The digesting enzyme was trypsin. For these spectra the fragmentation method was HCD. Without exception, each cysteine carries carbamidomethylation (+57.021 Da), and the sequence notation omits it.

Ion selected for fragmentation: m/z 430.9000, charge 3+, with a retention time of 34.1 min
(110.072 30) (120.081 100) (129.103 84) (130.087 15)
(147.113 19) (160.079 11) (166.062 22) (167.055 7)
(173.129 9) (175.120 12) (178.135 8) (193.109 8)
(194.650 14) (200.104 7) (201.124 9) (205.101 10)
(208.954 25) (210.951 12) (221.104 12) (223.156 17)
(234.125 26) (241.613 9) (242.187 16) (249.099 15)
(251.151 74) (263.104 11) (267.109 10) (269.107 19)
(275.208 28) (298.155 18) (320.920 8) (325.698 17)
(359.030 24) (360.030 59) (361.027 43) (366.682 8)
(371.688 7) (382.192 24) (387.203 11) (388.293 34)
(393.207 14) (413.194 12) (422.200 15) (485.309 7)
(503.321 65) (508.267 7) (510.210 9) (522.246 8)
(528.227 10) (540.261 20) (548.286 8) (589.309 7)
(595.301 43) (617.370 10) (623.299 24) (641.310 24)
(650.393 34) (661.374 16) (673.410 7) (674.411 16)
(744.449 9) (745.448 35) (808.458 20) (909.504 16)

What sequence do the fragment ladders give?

Charge 3+ and m/z 430.9000 put the neutral mass of the precursor at 1289.678 Da.

Reading from the C-terminal end, the y series starts at water plus a proton (19.018):
y1 147.113: +128.095 = K
y2 275.208: +128.095 = K
y3 388.293: +113.085 = L/I
y4 503.321: +115.028 = D
y5 650.393: +147.072 = F
y7 808.458: +158.065 = a gap that may be A + S, or G + T (this step gives no order)
y8 909.504: +101.046 = T
Subtract the last y ion from the whole peptide (MH+): 381.18 = residues not identified by this step

b ladder as read from the N-terminus, with a proton (1.007) as the base:
b2 251.151: +250.144 = a gap that may be H + L/I (this step gives no order)
b3 382.192: +131.041 = M
b5 540.261: +158.069 = a gap that may be A + S, or G + T (this step gives no order)
b6 641.310: +101.049 = T

From b 540.261, y 808.458 and the neutral mass: 57.03 = G

Together the steps give <250.144>MTGTFDLKK, with each open stretch written as its mass. L stands for leucine or isoleucine, which have the same mass.

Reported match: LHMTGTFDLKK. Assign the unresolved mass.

250.144 Da is LH, whose residues add up to 250.143.
The peptide's calculated mass is 1289.680 Da.

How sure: 90%
Ion assignments: 147.11 [y1], 275.21 [y2], 388.29 [y3], 194.65 [y3++], 503.32 [y4], 650.39 [y5], 325.70 [y5++], 808.46 [y7], 909.50 [y8], 589.31 [y10++], 393.21 [y10+++], 251.15 [b2], 382.19 [b3], 540.26 [b5], 641.31 [b6], 129.10 [y1-H2O], 130.09 [y1-NH3], 485.31 [y4-H2O], 522.25 [b5-H2O], 623.30 [b6-H2O], 223.16 [a2], 242.19 [internal LK], 263.10 [internal FD], 269.11 [internal HM], 110.07 [imm H], 120.08 [imm F]